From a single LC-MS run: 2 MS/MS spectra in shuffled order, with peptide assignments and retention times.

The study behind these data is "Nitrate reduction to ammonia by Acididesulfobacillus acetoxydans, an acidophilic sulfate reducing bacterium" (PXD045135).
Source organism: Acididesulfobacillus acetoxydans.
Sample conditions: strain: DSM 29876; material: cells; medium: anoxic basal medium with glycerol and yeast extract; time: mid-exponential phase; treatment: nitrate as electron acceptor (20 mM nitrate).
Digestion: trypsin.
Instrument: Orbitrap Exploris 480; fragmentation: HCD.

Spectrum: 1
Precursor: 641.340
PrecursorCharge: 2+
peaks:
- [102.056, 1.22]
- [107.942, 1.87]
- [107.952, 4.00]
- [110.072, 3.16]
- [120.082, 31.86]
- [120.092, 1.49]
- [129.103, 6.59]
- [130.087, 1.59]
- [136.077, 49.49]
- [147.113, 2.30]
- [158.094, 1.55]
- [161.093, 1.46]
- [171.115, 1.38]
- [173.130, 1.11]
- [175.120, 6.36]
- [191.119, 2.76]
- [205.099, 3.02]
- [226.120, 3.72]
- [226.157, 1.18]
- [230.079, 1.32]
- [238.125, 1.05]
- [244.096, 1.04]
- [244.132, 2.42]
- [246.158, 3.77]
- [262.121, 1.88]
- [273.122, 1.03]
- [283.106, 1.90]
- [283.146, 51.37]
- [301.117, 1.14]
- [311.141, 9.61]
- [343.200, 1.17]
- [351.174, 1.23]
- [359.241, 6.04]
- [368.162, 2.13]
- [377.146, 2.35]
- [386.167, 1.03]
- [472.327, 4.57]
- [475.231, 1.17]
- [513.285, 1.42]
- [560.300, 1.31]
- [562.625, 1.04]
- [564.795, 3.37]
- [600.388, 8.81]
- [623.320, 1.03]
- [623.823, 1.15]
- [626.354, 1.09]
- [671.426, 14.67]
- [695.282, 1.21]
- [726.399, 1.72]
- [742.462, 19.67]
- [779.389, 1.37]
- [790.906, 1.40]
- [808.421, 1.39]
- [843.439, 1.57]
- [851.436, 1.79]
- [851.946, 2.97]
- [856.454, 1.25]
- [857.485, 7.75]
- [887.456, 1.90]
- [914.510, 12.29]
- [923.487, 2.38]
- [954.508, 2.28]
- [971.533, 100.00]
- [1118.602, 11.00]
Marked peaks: {"immonium F": 120.082, "immonium Y": 136.077, "y1-NH3": 158.094, "y1": 175.120, "FG internal": 205.099, "GGD internal": 230.079, "GDA internal": 244.096, "y2": 246.158, "FGG internal": 262.121, "a2": 283.146, "GGDA internal": 301.117, "b2": 311.141, "y3": 359.241, "b3": 368.162, "FGGD internal": 377.146, "DAAQ internal": 386.167, "y4": 472.327, "y5": 600.388, "y6": 671.426, "y7": 742.462, "y8": 857.485, "y9": 914.510, "y10-NH3": 954.508, "y10": 971.533, "y11": 1118.602}
Proposed sequence: YFGGDAAQILAR, probability 0.99
Eluted at 27.4 min

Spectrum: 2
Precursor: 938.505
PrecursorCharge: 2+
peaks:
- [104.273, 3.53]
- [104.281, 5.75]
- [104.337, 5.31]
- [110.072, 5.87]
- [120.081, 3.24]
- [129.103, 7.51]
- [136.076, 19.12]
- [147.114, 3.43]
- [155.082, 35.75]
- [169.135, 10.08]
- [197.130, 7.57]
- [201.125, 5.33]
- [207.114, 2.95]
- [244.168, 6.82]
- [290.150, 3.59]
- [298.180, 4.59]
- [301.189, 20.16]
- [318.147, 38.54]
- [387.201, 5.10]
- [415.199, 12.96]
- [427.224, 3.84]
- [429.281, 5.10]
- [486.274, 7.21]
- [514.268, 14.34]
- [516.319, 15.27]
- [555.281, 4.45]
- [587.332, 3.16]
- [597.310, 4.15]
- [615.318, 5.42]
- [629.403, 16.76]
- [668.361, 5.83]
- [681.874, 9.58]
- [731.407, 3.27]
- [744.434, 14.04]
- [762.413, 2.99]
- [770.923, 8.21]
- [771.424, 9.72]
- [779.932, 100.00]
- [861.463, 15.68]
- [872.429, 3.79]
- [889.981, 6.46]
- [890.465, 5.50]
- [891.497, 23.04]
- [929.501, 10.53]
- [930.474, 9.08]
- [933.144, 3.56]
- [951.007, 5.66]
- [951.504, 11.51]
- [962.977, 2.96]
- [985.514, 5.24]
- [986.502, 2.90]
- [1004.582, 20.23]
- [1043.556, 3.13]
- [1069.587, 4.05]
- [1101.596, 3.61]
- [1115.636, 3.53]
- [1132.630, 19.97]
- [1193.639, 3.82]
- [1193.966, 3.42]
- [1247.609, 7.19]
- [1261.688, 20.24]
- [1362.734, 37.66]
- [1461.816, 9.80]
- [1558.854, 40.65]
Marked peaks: {"immonium F": 120.081, "y1-H2O": 129.103, "immonium Y": 136.076, "y1": 147.114, "b2": 155.082, "PV-CO internal": 169.135, "PV internal": 197.130, "VT internal": 201.125, "y2": 244.168, "a3": 290.150, "PVT internal": 298.180, "y3": 301.189, "b3": 318.147, "b4": 415.199, "PVTE internal": 427.224, "y4": 429.281, "a5": 486.274, "b5": 514.268, "y5": 516.319, "PVTEQ internal": 555.281, "b6-H2O": 597.310, "b6": 615.318, "y6": 629.403, "PVTEQL internal": 668.361, "y12^2+": 681.874, "y13^2+": 731.407, "y7": 744.434, "y14-H2O^2+": 770.923, "y14-NH3^2+": 771.424, "y14^2+": 779.932, "y15^2+": 861.463, "b8": 872.429, "y16^2+": 889.981, "y8": 891.497, "parent-H2O^2+": 929.501, "b9": 985.514, "y9": 1004.582, "y10": 1132.630, "b11": 1247.609, "y11": 1261.688, "y12": 1362.734, "y13": 1461.816, "y14": 1558.854}
Proposed sequence: PGYPVTEQLFDISKGPK, probability 0.99
Eluted at 37.4 min